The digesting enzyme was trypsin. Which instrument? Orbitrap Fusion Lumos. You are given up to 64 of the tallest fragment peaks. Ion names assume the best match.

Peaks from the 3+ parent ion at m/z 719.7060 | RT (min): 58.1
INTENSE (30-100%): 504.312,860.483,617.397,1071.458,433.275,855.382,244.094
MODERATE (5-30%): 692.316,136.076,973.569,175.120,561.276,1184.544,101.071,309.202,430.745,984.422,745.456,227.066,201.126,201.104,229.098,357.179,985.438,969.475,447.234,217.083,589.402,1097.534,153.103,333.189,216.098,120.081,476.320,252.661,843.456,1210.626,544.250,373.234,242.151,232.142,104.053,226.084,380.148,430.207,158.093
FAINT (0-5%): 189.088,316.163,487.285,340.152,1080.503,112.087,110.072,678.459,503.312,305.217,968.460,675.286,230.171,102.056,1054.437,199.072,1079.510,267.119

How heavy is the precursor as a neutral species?
2156.096 Da [(m/z − 1.00728) × 3].

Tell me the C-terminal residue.
R, arginine.

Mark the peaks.
Imm-Q 101.07, Imm-E 102.06, Imm-M 104.05, Imm-R-NH3 112.09, Imm-Y 136.08, y(1)-NH3 158.09, y(1) 175.12, int(SE-CO) 189.09, int(SE-H2O) 199.07, int(LS) 201.13, int(NT) 216.10, int(SE) 217.08, y(2) 232.14, int(LQ) 242.15, int(QD) 244.09, cleaved tag 305.22, y(3)-NH3 316.16, y(3) 333.19, int(LQD) 357.18, int(SEY) 380.15, y(4)-NH3 430.21, b(1) 433.28, y(4) 447.23, a(2) 476.32, b(2)-NH3 487.29, b(2) 504.31, y(5)-NH3 544.25, y(5) 561.28, a(3) 589.40, b(3) 617.40, y(6)-NH3 675.29, y(6) 692.32, b(4) 745.46, b(5)-NH3 843.46, y(7) 855.38, b(5) 860.48, b(6) 973.57, y(8) 984.42, y(9)-NH3 1054.44, y(9) 1071.46, y(10) 1184.54

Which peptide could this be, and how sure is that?
(tmtpro)-QALQDLLSEYMNNTGR
Conf.: 99%

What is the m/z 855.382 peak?
The peak at m/z 855.382 is the ion y(7), which here means the last 7 residues (YMNNTGR), charge 1+.

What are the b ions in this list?
b1, b2, b3, b4, b5 and b6.